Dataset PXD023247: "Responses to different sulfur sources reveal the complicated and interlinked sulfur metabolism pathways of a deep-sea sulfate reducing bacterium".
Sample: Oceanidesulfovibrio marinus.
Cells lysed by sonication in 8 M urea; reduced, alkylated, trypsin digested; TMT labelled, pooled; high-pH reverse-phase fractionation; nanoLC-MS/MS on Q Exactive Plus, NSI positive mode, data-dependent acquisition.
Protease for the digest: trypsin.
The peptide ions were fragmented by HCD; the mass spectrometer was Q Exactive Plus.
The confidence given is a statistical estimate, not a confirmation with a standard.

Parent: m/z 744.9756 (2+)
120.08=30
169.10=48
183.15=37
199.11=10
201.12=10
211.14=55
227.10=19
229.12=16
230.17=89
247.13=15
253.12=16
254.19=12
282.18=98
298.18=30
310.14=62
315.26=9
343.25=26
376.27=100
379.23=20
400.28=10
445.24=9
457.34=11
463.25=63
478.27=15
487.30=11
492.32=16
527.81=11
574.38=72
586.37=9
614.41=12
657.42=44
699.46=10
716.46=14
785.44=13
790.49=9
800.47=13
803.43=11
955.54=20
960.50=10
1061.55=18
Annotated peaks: 376.27: y1 | 230.17: intact tag | 343.25: b1 | 487.30: b3 | 699.46: b5 | 400.28: b2 | 586.37: b4 | 790.49: y5 | 315.26: a1
Peptide call: [+229.1629]-LGSVLATLEK[+229.1629] 0.99
PTMs: a TMT 6/10/11-plex tag on the N-terminus and a TMT 6/10/11-plex tag on K10 | Calculated monoisotopic mass: 1487.9329 Da | Precursor error: +2.5 ppm | Cleavages seen: 6 of 9 | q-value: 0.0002 | Observed mass: 1487.937 Da | Residues the ladder does not order: A6-E9